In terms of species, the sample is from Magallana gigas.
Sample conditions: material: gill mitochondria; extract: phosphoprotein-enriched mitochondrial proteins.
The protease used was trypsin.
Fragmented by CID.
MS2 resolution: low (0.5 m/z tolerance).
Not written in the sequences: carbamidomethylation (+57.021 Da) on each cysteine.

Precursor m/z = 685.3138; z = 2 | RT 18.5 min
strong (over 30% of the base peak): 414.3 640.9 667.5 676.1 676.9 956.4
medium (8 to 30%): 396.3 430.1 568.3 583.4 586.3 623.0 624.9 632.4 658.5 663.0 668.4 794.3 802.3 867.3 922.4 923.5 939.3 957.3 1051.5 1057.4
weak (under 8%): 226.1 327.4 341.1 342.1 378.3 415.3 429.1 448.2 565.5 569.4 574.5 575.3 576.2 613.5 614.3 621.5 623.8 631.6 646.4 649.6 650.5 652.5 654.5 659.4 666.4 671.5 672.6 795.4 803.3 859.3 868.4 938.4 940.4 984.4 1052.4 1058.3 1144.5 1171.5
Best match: KPSTPGPEQENDA
Conf.: 99%
Also possible: none in contention
Molecular formula: C56H88N16O24
Calculated mass: 1368.6157 Da
Bond coverage: 10 of 12
Observed mass: 1368.613 Da
Fragment annotation: 448.2 -> y4, 576.2 -> y5, 802.3 -> y7, 859.3 -> y8, 956.4 -> y9, 1057.4 -> y10, 1144.5 -> y11, 226.1 -> b2, 414.3 -> b4, 568.3 -> b6, 794.3 -> b8, 922.4 -> b9, 1051.5 -> b10, 583.4 -> b11(2+), 640.9 -> b12(2+), 430.1 -> y4-H2O, 938.4 -> y9-H2O, 939.3 -> y9-NH3, 396.3 -> b4-H2O, 676.1 -> precursor-H2O(2+), 415.3 -> b4 13C, 569.4 -> b6 13C, 795.4 -> b8 13C, 803.3 -> y7 13C, 923.5 -> b9 13C, 940.4 -> y9-NH3 13C, 957.3 -> y9 13C, 1052.4 -> b10 13C, 1058.3 -> y10 13C